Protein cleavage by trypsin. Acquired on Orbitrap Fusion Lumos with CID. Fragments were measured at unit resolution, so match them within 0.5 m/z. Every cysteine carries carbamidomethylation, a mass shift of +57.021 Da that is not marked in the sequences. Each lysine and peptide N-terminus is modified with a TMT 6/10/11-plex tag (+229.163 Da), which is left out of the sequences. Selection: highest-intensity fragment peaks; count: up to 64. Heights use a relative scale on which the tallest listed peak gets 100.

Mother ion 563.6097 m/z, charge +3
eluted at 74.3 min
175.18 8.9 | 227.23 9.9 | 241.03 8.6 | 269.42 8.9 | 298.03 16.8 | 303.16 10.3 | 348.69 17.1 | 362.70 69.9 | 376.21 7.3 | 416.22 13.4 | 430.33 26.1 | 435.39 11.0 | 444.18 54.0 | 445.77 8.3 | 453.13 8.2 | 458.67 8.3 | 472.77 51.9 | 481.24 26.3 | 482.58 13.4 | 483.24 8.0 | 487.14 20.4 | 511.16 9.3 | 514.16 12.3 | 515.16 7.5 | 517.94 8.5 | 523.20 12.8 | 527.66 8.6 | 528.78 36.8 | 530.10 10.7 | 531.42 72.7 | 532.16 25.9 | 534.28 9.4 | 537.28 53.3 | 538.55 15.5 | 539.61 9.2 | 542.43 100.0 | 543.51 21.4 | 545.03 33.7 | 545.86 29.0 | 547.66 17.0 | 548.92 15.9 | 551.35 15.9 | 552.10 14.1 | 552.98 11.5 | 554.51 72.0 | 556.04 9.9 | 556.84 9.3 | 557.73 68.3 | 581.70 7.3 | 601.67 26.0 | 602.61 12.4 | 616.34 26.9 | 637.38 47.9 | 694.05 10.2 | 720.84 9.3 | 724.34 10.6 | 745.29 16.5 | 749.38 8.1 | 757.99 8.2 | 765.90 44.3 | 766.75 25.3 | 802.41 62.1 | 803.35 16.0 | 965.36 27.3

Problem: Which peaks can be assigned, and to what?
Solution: 175.18 (y1), 303.16 (y2), 362.70 (b6²⁺), 416.22 (y3), 444.18 (b7²⁺), 472.77 (b8²⁺), 481.24 (b3), 483.24 (y8²⁺), 487.14 (y4), 537.28 (b9²⁺), 547.66 (y9²⁺), 557.73 (p-H2O³⁺), 601.67 (b10²⁺), 616.34 (y5), 637.38 (b11²⁺), 694.05 (b12²⁺), 724.34 (b6), 745.29 (y6), 757.99 (b13²⁺), 802.41 (y7), 803.35 (y7 isotope), 965.36 (y8)

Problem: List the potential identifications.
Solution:
* GGHGGEYGEEALQR: confident, 99%

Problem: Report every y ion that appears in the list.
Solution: y1, y2, y3, y4, y5, y6, y7, y8 and y9.

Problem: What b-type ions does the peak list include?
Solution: b3, b6, b7, b8, b9, b10, b11, b12 and b13.

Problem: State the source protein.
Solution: Hemoglobin subunit alpha-1/2 (Hba1, P01946), residues 19 to 32 (not unique: other genes encoding it, 4).